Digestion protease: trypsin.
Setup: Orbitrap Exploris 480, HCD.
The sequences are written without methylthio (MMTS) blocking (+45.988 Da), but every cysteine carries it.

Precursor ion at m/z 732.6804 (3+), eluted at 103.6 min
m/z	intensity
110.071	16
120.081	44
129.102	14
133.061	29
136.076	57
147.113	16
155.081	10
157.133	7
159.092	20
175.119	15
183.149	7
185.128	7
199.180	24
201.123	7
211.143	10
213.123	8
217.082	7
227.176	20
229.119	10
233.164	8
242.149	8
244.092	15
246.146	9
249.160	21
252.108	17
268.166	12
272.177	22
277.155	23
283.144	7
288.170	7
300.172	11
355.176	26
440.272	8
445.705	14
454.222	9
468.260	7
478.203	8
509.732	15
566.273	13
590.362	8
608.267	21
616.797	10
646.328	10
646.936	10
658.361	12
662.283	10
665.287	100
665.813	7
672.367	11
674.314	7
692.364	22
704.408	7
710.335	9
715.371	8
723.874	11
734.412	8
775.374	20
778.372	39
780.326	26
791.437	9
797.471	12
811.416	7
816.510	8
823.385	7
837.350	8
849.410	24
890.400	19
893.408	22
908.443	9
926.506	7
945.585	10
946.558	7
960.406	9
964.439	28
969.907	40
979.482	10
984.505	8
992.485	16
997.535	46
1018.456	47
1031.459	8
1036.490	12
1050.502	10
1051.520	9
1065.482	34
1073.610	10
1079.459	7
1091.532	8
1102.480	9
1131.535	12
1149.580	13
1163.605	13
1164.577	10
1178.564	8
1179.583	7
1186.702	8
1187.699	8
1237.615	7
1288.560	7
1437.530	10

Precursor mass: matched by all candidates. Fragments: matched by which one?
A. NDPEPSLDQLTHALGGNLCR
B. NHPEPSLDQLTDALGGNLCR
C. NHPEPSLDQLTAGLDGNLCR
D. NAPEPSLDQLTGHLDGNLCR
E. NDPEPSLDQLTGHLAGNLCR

Candidate B, NHPEPSLDQLTDALGGNLCR.

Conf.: firm, 99%
Fragment ions: y1 (175.119) | y5 (608.267) | y6 (665.287) | y7 (778.372) | y8 (849.410) | y9 (964.439) | y10 (1065.482) | y11 (1178.564) | b2 (252.108) | b4 (478.203) | b6 (662.283) | b7 (775.374) | b8 (890.400) | b8(2+) (445.705) | b9 (1018.456) | b9(2+) (509.732) | b10 (1131.535) | b10(2+) (566.273) | b11(2+) (616.797) | b12(2+) (674.314) | b16(2+) (823.385) | internal-ALG (242.149) | H immonium (110.071)